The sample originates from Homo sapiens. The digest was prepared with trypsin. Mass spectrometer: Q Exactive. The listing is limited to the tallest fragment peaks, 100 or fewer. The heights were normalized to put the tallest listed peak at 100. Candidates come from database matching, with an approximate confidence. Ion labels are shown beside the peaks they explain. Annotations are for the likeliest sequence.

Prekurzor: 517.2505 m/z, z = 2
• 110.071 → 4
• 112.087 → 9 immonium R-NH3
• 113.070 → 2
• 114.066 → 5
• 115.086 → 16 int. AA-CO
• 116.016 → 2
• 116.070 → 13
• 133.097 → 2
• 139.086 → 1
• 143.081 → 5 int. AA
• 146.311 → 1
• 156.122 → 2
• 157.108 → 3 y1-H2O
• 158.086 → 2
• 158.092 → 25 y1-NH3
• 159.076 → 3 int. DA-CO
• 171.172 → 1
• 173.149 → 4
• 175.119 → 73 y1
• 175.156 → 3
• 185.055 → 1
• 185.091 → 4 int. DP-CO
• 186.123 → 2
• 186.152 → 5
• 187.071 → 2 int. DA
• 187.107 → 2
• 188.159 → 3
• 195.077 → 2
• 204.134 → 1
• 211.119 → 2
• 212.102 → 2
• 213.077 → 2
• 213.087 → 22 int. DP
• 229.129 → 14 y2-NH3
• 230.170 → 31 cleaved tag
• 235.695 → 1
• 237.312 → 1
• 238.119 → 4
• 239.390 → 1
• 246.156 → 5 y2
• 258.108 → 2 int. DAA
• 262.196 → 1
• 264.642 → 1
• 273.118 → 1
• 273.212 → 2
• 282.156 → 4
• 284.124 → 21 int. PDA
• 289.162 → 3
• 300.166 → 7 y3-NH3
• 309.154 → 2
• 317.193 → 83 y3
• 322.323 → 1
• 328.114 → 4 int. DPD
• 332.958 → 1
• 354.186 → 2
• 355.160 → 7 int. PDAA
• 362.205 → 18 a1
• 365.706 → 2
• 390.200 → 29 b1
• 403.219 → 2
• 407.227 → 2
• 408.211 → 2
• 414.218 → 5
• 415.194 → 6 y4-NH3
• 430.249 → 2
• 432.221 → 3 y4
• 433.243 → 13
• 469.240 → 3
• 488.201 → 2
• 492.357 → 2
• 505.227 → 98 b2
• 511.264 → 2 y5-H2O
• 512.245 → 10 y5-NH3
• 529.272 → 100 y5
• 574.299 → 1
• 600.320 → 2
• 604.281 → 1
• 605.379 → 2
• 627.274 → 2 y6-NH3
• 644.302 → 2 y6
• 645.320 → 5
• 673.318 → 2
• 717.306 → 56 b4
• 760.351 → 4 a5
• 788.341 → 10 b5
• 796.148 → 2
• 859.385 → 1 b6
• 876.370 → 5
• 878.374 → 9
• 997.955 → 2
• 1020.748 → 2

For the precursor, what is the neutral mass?
1032.486 Da, calculated as (m/z − 1.00728) × 2.

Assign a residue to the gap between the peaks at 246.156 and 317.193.
The gap amounts to 71.037; the matching residue is alanine (A) at residue mass 71.037.

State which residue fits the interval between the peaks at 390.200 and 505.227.
The spacing of 115.027 matches aspartate (D), whose residue mass is 115.027.

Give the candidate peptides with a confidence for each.
[TMT6plex]-C[Carbamidomethyl]DPDAAR
Conf.: very high, 99%

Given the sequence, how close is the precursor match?
The calculated m/z equals 517.2503; accordingly, the error equals +0.3 ppm.

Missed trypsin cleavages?
Missed cleavages: none.

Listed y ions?
y1, y2, y3, y4, y5 and y6.